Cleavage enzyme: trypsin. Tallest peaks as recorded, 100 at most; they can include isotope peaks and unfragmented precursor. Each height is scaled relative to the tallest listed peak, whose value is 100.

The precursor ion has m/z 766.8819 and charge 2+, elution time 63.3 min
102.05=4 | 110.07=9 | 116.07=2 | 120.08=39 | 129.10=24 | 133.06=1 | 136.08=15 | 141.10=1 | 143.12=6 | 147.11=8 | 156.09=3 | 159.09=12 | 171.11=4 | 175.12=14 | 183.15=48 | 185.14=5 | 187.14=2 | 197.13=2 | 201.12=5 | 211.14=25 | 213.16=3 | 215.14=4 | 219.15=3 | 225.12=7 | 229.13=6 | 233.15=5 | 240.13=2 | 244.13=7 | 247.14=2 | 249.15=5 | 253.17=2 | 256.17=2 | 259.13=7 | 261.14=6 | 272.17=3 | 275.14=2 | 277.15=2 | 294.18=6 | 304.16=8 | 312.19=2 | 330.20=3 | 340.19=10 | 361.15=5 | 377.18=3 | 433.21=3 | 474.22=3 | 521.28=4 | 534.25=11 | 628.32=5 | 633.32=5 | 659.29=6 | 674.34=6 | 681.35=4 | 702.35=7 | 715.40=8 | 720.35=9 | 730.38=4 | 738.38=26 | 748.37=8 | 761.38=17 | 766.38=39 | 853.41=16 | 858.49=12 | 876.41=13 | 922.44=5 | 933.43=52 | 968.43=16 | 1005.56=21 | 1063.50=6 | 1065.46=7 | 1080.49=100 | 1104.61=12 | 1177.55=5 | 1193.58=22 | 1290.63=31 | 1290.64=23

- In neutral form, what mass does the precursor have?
  Applying (m/z − 1.00728) × 2 yields 1531.749 Da.

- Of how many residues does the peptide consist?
  Residue count: 13.

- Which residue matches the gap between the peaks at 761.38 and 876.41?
  gap=115.03; residue=aspartate (D); residue mass=115.03

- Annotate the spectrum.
  175.12 (y1); 304.16 (y2); 433.21 (y3); 534.25 (y4); 633.32 (y5); 761.38 (y6); 876.41 (y7); 933.43 (y8); 1080.49 (y9); 1193.58 (y10); 1290.63 (y11); 702.35 (y12++); 340.19 (b3); 225.12 (b2-H2O); 102.05 (a1); 215.14 (a2); 312.19 (a3); 183.15 (internal IP-CO); 201.12 (internal VT); 211.14 (internal IP); 120.08 (imm F)

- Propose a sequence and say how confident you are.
  [Acetyl]-SIPIFGDQVTEER - 0.99

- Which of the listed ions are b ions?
  b3.

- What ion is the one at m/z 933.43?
  Peak m/z 933.43 -> y8: the last 8 residues (GDQVTEER), charge 1+.